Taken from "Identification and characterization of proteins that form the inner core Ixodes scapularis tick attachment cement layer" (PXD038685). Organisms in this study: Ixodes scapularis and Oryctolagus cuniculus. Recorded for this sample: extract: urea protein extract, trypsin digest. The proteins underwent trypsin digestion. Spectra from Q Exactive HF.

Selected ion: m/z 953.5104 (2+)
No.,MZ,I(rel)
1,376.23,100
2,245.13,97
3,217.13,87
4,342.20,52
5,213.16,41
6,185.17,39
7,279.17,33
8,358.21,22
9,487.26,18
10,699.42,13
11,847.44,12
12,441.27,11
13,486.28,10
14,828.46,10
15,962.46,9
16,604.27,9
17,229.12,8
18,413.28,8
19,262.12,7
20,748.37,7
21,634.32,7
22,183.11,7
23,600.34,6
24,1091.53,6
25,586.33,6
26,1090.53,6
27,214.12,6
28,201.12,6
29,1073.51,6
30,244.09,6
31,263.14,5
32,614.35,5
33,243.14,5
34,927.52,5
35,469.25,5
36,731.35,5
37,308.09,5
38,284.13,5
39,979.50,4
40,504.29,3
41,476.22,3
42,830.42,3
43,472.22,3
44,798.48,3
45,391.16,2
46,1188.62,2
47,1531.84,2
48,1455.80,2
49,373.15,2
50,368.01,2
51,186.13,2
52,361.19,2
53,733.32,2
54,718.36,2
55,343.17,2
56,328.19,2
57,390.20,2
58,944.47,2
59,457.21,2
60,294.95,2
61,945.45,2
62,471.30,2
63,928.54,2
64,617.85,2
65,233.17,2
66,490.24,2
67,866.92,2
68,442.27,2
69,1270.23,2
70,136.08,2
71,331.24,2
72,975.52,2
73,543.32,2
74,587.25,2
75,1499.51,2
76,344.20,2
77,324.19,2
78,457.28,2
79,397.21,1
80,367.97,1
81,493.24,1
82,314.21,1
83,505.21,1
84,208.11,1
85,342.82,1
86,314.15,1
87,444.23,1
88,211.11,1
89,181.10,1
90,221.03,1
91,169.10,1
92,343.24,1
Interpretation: LVEVPFLEFNVDQPFL (confidence 99%)
Mods: none
Precursor mass error: +7.3 ppm
Intensity explained: 79%
Backbone bonds with an ion: 8 of 15
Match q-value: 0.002
Neutral mass: 1905.006 Da
Cleavage: one end was not made by the enzyme
Order not fixed by the main ion series: L1-V2, P5-L7, F9-D12, F15-L16
Labelled peaks: {"y2": 279.17, "y3": 376.23, "y4": 504.29, "y8": 979.50, "b2": 213.16, "b3": 342.20, "b4": 441.27, "b7": 798.48, "b8": 927.52, "y3-H2O": 358.21, "y4-H2O": 486.28, "y4-NH3": 487.26, "y8-NH3": 962.46, "y9-H2O": 1090.53, "b3-H2O": 324.19, "a2": 185.17, "a3": 314.21, "a4": 413.28, "int NV-CO": 186.13, "int VE-CO": 201.12, "int VE-H2O": 211.11, "int NV": 214.12, "int PF-CO": 217.13, "int VE": 229.12, "int LE": 243.14, "int DQ": 244.09, "int PF": 245.13, "int FN": 262.12, "int VEV": 328.19, "int FNV": 361.19, "int FLE": 390.20, "int EFN": 391.16, "int NVDQ": 457.21, "int VPFL": 457.28, "int FNVD": 476.22, "int EFNV": 490.24, "int PFLEF": 634.32, "int PFLEFN": 748.37, "y9-H2O M+1": 1091.53}